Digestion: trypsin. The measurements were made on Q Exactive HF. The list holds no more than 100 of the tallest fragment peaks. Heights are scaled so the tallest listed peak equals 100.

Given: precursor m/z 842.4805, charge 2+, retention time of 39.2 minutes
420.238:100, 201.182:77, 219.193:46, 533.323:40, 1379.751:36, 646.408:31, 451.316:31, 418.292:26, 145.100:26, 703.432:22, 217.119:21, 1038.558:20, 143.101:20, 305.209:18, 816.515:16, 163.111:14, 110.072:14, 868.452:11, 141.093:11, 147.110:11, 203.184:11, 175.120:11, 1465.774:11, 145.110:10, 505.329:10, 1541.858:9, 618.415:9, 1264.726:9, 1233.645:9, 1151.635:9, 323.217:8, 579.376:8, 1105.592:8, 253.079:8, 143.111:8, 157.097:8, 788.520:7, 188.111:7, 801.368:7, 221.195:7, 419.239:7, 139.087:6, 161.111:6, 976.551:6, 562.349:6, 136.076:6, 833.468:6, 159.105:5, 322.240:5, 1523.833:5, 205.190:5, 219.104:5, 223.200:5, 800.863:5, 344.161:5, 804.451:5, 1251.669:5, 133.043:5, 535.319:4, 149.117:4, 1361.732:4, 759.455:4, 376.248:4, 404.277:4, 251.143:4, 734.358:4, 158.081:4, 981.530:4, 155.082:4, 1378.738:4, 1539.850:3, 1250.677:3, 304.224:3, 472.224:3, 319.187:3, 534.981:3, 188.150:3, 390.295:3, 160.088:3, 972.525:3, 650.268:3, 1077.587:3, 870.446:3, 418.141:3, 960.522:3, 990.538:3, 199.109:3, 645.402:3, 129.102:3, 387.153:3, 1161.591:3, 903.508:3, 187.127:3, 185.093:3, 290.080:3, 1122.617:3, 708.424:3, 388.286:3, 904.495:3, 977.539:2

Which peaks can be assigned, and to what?
420.24 → b1
533.32 → b2
646.41 → b3
451.32 → y1
703.43 → b4
1038.56 → y6
816.52 → b5
868.45 → y4
505.33 → a2
618.42 → a3
1264.73 → y8
1233.65 → b8
1151.64 → y7
579.38 → y2
1105.59 → b7
788.52 → a5
976.55 → b6
562.35 → y2-NH3
833.47 → precursor-H2O(2+)
133.04 → Imm-C(cam)
981.53 → y5
1077.59 → a7
418.14 → int(C[+57.0215]EQ)
708.42 → y3

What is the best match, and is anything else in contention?
  [+304.2054]-DLLGLC[+57.0215]EQK[+304.2054] (very high, 99%)